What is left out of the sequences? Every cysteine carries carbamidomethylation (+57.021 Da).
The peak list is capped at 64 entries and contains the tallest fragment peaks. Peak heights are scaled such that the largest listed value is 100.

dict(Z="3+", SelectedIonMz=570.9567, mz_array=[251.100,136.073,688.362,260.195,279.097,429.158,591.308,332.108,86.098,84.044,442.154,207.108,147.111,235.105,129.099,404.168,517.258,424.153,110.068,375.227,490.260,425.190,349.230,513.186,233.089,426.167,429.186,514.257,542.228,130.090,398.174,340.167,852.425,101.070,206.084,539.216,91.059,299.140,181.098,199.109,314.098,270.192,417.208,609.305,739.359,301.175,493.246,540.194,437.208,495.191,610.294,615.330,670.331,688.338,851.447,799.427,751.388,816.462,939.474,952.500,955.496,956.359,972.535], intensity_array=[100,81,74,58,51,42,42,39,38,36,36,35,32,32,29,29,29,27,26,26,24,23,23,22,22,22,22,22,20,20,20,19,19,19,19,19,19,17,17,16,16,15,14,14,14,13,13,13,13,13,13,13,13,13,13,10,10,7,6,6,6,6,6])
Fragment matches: y_1 +K (147.111); y_2 +L (260.195); y_3 +D (375.227); y_4 +D (490.260); y_5 +T (591.308); y_6 +P (688.362); b_2 +DY (279.097); b_3 +Y (442.154); b_6 +AIL (739.359); y_6-H2O (670.331); b_3-H2O (424.153); b_4-H2O (495.191); a_2 (251.100); int(PT-H2O) (181.098); int(PT) (199.109); int(YA) (235.105); int(TDD-H2O) (314.098); int(TDD) (332.108); immonium Q-NH3 (84.044); immonium L/I (86.098); immonium Q (101.070); immonium Y (136.073)
Peptide call: DYYAILGVQPTDDLK (confidence 99%)
Modifications: none
Calculated monoisotopic mass: 1709.8512 Da
Mass error: -1.7 ppm
Share of listed intensity explained: 53%
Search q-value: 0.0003
Observed mass: 1709.848 Da
Residues the ladder does not order: D1-Y2, A4-L6, G7-Q9

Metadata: The origin of the sample is Klebsiella pneumoniae. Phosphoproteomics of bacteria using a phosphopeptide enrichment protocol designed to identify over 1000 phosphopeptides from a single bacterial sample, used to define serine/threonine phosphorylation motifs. Sample details: extract: phosphopeptide enrichment. Protein digestion was performed with trypsin. Data were collected on TripleTOF 5600.